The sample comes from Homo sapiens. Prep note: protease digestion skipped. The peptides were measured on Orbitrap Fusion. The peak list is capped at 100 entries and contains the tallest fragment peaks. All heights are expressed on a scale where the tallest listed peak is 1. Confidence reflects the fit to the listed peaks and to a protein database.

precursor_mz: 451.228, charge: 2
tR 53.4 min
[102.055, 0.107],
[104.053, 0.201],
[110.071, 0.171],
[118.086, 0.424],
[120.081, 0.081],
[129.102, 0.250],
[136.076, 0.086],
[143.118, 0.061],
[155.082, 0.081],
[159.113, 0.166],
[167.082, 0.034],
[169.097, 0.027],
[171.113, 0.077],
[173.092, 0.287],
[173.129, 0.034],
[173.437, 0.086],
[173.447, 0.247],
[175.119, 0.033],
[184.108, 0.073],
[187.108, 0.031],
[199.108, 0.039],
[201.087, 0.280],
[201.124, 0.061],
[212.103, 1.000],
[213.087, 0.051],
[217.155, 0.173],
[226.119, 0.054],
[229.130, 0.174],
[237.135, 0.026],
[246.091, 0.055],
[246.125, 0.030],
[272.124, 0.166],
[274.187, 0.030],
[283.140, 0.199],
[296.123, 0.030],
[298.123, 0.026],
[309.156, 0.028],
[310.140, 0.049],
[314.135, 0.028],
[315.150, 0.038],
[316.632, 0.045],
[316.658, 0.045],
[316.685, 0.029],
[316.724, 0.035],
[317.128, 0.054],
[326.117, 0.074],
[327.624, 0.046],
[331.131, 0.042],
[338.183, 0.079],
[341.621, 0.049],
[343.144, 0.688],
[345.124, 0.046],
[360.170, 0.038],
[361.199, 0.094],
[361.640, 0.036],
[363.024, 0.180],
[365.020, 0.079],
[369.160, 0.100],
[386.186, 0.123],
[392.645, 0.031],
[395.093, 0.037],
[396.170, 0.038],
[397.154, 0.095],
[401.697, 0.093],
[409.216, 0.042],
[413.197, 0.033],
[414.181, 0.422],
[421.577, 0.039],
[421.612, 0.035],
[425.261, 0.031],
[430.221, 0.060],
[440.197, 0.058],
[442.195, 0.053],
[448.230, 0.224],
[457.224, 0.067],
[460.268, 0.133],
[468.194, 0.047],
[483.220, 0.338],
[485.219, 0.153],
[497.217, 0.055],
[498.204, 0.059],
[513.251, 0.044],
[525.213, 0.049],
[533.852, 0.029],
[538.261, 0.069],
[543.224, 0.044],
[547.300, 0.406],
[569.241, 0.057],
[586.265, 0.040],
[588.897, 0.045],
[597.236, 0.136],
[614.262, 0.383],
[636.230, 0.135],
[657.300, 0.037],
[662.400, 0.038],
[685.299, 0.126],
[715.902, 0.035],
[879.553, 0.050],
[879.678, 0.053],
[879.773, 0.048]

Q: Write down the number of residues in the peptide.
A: Length: 9 residues.

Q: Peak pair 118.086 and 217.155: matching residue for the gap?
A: The gap is 99.069, which matches valine (V), residue mass 99.068.

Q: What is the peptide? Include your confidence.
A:
#1 AEAPNMAVV (confidence 99%)

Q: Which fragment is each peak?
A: 102.055 imm E, 104.053 imm M, 118.086 y1, 173.092 a2, 201.087 b2, 217.155 y2, 272.124 b3, 283.140 APN internal, 317.128 NMA internal, 343.144 PNM internal, 414.181 APNM internal, 483.220 b5, 513.251 PNMAV internal, 586.265 a6, 597.236 b6-NH3, 614.262 b6, 657.300 a7, 685.299 b7

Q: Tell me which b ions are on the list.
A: b2, b3, b5, b6 and b7.

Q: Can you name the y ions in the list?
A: y1 and y2.

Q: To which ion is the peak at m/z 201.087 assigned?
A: m/z 201.087, ion b2, the first 2 residues (AE), charge 1+.